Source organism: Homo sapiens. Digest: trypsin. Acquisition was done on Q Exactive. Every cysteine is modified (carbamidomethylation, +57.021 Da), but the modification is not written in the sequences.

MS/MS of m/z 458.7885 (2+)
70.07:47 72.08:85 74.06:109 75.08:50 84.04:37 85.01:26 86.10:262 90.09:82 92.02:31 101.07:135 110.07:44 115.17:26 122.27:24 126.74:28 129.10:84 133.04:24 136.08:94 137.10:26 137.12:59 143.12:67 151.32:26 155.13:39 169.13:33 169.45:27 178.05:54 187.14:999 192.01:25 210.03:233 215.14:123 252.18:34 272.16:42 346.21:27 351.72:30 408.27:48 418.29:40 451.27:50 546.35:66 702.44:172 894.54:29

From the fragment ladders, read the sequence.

The 2+ precursor ion, m/z 458.7885, has neutral mass 915.562 Da.

The y ladder begins at 19.018 (water plus a proton) and is read from the C-terminus:
y1 155.13: +136.11 = K(+8.01)
y2 252.18: +97.05 = P
y3 418.29: +166.11 = R(+10.01)
y4 546.35: +128.06 = Q
y? 702.44: +156.09 = tentatively R, or G + V, order unknown
The last y ion falls 214.13 short of MH+, which corresponds to tentatively L/I + T, order unknown

b ions read from the N-terminal end; the starting point is a proton (1.007):
b2 215.14: +214.13 = tentatively L/I + T, order unknown
b3 272.16: +57.02 = G

Across the two ladders, b 272.16 to the complement of y 546.35: 99.07 = V

From these steps alone: <gap 214.13>GVQR(+10)PK(+8).

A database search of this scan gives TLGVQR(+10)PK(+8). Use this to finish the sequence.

- TL: calculated 214.132, observed 214.13
Whole peptide: calculated 915.562 Da, measured 915.562.

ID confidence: 0.99
Annotation:
70.07,Imm-P
72.08,Imm-V
74.06,a1
84.04,Imm-Q-17
86.10,Imm-L/I
101.07,Imm-Q
137.12,y1-18
155.13,y1
187.14,a2
215.14,b2
252.18,y2
272.16,b3
351.72,y6^2
408.27,y7^2
418.29,y3
451.27,int(GVQR(+10))
546.35,y4
702.44,y6